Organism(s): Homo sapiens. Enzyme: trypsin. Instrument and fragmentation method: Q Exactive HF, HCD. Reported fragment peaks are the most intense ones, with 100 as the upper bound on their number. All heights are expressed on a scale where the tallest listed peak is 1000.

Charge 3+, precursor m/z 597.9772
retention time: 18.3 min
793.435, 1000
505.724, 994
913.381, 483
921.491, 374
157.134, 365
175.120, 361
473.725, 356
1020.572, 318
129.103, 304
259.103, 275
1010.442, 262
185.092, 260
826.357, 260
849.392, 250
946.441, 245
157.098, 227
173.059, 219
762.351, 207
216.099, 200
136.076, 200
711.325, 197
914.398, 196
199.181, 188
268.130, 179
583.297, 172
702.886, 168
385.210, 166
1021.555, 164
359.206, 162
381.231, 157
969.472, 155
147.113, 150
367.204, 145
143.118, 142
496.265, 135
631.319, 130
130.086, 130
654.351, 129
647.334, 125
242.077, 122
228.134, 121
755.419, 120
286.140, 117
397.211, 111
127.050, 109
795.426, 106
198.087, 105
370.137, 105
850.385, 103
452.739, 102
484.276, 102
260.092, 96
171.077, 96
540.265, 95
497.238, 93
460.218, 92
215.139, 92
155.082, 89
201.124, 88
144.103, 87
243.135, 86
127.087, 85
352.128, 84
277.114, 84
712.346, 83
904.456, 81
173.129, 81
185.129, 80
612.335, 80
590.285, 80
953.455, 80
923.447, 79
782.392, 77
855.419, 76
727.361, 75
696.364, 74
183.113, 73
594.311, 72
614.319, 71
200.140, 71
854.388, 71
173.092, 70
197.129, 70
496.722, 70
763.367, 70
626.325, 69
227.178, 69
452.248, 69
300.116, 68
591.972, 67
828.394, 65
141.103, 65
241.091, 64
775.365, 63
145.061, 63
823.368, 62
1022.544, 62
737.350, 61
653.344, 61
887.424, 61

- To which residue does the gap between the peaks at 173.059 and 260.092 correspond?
  The spacing comes out at 87.033. That corresponds to serine (S), residue mass 87.032.

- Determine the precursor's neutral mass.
  1790.910 Da, obtained as 3 × (m/z − 1.00728).

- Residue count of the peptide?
  The peptide is 17 residues long.

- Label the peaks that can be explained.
  y7+ = 793.435, y8+ = 921.491, y1+ = 175.120, y9+ = 1020.572, b2+ = 173.059, internal-PST-H2O = 268.130, y5+ = 583.297, y13++ = 702.886, internal-PSTV = 385.210, y3+ = 359.206, y4+ = 496.265, y12++ = 654.351, b3-H2O+ = 242.077, internal-PST = 286.140, b4-H2O+ = 370.137, y8-NH3++ = 452.739, internal-PSTVV = 484.276, b3+ = 260.092, y8-NH3+ = 904.456, internal-PSTVVQ = 612.335, b9-NH3+ = 854.388, y8-H2O++ = 452.248, precursor-H2O+++ = 591.972, a2+ = 145.061

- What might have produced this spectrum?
  GDSQPSTVVQPLSHPSR
Estimated probability: 99%